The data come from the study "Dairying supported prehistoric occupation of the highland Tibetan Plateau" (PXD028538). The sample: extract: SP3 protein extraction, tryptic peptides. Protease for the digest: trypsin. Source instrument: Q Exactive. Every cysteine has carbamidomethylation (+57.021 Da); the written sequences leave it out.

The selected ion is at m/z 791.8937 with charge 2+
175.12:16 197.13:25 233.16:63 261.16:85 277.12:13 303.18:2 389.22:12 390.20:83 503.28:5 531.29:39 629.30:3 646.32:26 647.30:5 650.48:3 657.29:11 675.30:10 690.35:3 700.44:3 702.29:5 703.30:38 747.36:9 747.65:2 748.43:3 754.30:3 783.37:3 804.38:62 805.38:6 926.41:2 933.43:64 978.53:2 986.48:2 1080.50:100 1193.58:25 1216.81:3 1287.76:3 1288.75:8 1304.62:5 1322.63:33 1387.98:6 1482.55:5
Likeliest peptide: IFQ[+0.9840]IFEGSN[+0.9840]EIQR
Probability: 90%
Alternatives: IFQ[+0.9840]IFEGSNEIQ[+0.9840]R (prob. 10%)
Intensity explained: 71%
Measured neutral mass: 1581.773 Da
Order not shown by the fragments: I1-F2, S8-I11
Identified fragments for the leading candidate:
175.12 y_1
303.18 y_2
747.36 y_6
804.38 y_7
933.43 y_8
1080.50 y_9
1193.58 y_10
1322.63 y_11
261.16 b_2
390.20 b_3
503.28 b_4
1304.62 y_11-H2O
233.16 a_2
277.12 internal FQ[+0.9840]